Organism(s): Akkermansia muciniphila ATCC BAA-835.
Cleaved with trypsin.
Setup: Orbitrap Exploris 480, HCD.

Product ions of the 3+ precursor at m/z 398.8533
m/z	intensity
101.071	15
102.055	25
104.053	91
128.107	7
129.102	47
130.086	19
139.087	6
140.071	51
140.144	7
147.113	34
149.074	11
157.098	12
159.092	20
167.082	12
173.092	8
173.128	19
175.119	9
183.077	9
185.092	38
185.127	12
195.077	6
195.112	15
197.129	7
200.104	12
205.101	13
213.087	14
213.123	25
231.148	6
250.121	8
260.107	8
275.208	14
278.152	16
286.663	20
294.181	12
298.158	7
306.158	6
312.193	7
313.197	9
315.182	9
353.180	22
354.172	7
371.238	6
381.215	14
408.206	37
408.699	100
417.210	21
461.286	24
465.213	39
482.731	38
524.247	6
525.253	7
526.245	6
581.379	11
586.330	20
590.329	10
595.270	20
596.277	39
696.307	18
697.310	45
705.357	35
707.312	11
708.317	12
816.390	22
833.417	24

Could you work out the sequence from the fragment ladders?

Given a precursor m/z of 398.8533 and a charge of 3+, the neutral mass equals 1193.538 Da.

From a start of water plus a proton (19.018), the y ions read from the C-terminal end:
y1 147.113: +128.095 = K
y2 275.208: +128.095 = K
y3 461.286: +186.078 = W
y4 590.329: +129.043 = E
y5 705.357: +115.028 = D
y6 833.417: +128.060 = Q
Last y ion to MH+: 361.13 = a gap, left open

So far the sequence reads [gap 361.13]QDEWKK, with masses in place of the unread parts.

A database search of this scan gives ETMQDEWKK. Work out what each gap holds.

Gap 361.13 -> ETM (361.131)
Calculated mass 1193.539 Da; observed 1193.538 Da.

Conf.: 0.99
Fragment annotation: y(1) (147.113), y(2) (275.208), y(3) (461.286), y(3)^2+ (231.148), y(4) (590.329), y(5) (705.357), y(5)^2+ (353.180), y(6) (833.417), y(6)^2+ (417.210), y(7)^2+ (482.731), y(1)-18 (129.102), y(1)-17 (130.086), y(4)-18^2+ (286.663), y(6)-17 (816.390), y(6)-18^2+ (408.206), y(6)-17^2+ (408.699), y(8)-18^2+ (524.247), b(2)-18 (213.087), a(1) (102.055), int(MQ) (260.107), int(WK) (315.182), imm(Q) (101.071), imm(M) (104.053), imm(W) (159.092)